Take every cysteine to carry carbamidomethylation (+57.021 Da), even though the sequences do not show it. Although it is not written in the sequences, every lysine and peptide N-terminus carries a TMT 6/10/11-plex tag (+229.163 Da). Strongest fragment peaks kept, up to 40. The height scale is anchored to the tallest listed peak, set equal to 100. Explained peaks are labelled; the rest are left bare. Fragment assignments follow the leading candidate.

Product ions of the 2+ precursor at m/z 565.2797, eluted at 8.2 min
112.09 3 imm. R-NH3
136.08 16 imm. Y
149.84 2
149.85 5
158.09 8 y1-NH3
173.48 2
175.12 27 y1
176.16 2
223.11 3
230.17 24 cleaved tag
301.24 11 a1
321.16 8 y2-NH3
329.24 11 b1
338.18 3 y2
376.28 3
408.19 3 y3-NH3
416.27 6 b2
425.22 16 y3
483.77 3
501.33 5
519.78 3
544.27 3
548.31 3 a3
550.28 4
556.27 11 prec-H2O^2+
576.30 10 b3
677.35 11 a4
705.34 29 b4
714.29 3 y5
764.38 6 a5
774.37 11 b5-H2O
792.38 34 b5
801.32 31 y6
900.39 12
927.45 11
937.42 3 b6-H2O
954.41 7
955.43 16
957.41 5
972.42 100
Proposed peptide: VSCESYR
Est. probability: 0.99
PTMs: only the fixed ones
Formula: C44[13C]4H77N12[15N]O16S
Intensity explained: 61%
Cleavages seen: 6 of 6
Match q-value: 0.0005
Observed mass: 1128.545 Da

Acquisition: The sample was sourced from Chlamydomonas reinhardtii. Sample conditions: material: extracellular vesicles from culture medium. Digestion: trypsin. Run on Orbitrap Fusion, fragmented with HCD.